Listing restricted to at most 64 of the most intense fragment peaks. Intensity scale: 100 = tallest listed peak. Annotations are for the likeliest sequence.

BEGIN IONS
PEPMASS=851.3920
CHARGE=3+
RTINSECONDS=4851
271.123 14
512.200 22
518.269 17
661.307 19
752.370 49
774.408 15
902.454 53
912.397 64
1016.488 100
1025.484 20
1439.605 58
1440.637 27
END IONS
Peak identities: 271.123: b2-NH3; 512.200: int. PPSDD; 518.269: y4; 661.307: b5; 752.370: y6; 774.408: b6; 902.454: b7; 912.397: y7; 1016.488: b8; 1025.484: y8; 1439.605: y12
Best candidate: MRFPELQNPPSDDIC[+57.0215]YATQNR (confidence 0.90)
PTMs: carbamidomethylation on C15 | Theoretical neutral mass: 2551.1584 Da | Intensity explained: 94% | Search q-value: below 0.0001 | Measured neutral mass: 2551.154 Da

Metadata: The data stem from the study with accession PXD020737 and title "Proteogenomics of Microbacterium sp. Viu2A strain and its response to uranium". The origin of the sample is Microbacterium sp. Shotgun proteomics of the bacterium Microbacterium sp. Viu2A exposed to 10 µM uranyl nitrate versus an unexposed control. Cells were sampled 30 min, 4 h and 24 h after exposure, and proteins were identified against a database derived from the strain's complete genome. Experimental condition: strain: Viu2A. Digestion of the proteins employed trypsin. Acquisition instrument: Q Exactive HF.